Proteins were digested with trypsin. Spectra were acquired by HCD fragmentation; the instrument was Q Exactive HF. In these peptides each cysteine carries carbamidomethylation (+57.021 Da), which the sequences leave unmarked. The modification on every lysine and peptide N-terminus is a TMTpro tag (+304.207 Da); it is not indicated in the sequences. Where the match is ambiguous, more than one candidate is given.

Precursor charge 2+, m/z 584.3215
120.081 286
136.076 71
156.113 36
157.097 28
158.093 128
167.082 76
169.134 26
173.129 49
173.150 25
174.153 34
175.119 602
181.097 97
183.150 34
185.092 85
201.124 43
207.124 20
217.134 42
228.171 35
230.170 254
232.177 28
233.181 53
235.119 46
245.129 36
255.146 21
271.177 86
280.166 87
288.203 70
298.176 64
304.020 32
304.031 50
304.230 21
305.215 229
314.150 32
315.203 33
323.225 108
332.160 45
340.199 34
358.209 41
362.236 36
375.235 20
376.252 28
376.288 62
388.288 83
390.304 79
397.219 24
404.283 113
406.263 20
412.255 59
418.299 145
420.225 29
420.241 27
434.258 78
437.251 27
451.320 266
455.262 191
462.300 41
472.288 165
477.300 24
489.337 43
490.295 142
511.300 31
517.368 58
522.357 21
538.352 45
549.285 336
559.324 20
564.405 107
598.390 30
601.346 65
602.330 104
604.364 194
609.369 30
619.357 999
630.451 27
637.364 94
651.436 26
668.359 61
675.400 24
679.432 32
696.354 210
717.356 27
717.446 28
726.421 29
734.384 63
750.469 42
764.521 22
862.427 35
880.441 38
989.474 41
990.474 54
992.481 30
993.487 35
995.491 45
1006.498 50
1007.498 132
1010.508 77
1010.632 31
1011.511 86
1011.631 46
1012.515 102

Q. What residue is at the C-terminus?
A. Arginine, i.e. R.

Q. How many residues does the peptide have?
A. It contains 7 residues.

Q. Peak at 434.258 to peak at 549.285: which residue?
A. The step is 115.027; aspartate (D) has residue mass 115.027 and matches it.

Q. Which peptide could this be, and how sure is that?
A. EDFPSLR
Posterior probability: 99%
Other possibilities: none

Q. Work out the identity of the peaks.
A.
175.119  y1
288.203  y2
375.235  y3
472.288  y4
619.357  y5
734.384  y6
434.258  b1
549.285  b2
696.354  b3
880.441  b5
158.093  y1-17
271.177  y2-17
358.209  y3-17
455.262  y4-17
601.346  y5-18
602.330  y5-17
717.356  y6-17
862.427  b5-18
406.263  a1
668.359  a3
157.097  int(PS-28)
167.082  int(PS-18)
173.129  int(SL-28)
185.092  int(PS)
201.124  int(SL)
217.134  int(FP-28)
245.129  int(FP)
280.166  int(PSL-18)
298.176  int(PSL)
314.150  int(FPS-18)
332.160  int(FPS)
120.081  imm(F)
305.215  tag ion

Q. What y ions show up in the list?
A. y1, y2, y3, y4, y5 and y6.

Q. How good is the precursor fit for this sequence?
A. The calculated m/z comes out at 584.3201, for an error of +2.4 ppm.

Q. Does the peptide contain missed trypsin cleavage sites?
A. There are none.